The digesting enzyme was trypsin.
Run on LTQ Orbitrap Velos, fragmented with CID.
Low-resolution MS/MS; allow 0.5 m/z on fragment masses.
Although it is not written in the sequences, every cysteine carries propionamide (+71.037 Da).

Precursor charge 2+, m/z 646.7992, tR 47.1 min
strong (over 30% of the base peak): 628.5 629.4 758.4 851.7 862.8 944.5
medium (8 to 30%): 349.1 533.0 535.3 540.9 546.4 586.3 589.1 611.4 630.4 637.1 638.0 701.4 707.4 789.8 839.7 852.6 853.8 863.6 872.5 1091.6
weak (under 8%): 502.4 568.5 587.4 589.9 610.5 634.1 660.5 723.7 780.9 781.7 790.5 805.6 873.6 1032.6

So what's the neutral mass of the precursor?
Multiplying (m/z − 1.00728) by 2 gives a neutral mass of 1291.584 Da.

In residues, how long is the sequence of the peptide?
Number of residues: 11.

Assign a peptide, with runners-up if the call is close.
- NSFWGDPDINK | 0.99

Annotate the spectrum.
944.5 y8+; 758.4 y7+; 586.3 y5+; 638.0 precursor-H2O++; 349.1 b3+; 546.4 y9++; 1091.6 y9+; 535.3 b4+; 701.4 y6+; 707.4 b6+; 568.5 y5-H2O+; 1032.6 b9+; 587.4 y5+ M+1

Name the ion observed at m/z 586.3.
Ion y5+ is the peak at m/z 586.3: the last 5 residues (PDINK), charge 1+.